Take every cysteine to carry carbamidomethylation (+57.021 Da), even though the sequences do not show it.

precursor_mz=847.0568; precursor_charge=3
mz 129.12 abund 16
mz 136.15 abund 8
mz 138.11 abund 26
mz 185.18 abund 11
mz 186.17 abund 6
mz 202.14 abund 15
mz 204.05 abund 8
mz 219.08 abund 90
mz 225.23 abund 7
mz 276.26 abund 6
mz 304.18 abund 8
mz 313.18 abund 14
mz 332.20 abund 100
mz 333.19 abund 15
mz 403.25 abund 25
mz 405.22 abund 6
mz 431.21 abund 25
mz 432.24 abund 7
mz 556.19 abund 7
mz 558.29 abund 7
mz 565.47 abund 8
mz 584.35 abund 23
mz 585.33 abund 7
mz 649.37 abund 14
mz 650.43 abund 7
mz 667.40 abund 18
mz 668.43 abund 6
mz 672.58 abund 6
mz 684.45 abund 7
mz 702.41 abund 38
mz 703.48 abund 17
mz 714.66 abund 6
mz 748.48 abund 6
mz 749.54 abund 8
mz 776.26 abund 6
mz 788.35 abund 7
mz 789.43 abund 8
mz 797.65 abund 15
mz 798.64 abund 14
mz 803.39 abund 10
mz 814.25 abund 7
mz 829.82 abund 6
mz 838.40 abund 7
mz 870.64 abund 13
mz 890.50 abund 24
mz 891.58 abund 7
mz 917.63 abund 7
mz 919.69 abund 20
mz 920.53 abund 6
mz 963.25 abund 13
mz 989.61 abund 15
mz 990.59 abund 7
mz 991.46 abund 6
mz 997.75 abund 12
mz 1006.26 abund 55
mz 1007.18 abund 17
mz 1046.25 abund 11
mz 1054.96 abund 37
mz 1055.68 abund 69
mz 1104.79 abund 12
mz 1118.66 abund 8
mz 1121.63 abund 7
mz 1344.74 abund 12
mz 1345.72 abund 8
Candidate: AM[Oxidation]IVPSSPSKT[Phospho]PEEVSTPAEEEK
ID confidence: medium
Runners-up: AM[Oxidation]IVPSSPS[Phospho]KTPEEVSTPAEEEK (very low); AM[Oxidation]IVPSS[Phospho]PSKTPEEVSTPAEEEK (very low)
The doubt is over which residue is modified.
Protein: Ankyrin-2 (ANK2, Q01484) | Residues: 3787-3809 | Taxon: Homo sapiens | Neutral mass: 2538.149 Da
Explained peaks, assuming the first: 332.20: b(3)+, 219.08: b(2)+, 1006.26: y(19)-H3PO4++ or y(18)++, 702.41: y(6)+ or b(7)+, 1054.96: y(19)++, 403.25: a(4)+, 431.21: b(4)+, 890.50: y(8)+, 919.69: y(16)++ or b(17)++, 129.12: y(1)-H2O+, 202.14: b(2)-NH3+, 989.61: y(9)+, 870.64: b(17)-H3PO4++ or y(16)-H3PO4++, 963.25: y(17)++, 1344.74: y(12)+, 1104.79: y(20)++, 1046.25: y(19)-H2O++, 803.39: y(7)+, 1345.72: y(12)+ M+1, 1118.66: y(10)+, 304.18: a(3)+, 432.24: b(4)+ M+1, 891.58: y(8)+ M+1, 990.59: y(9)+ M+1, 405.22: y(3)+, 714.66: y(13)-H3PO4++, 276.26: y(2)+

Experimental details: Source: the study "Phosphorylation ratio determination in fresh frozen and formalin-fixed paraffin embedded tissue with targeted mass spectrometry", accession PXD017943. The sample was taken from Homo sapiens. Sample conditions: material: fresh frozen brain tissue; clinical group: normal brain. Data acquired on Orbitrap Fusion Lumos. Expect fragment mass errors of up to 0.5 m/z.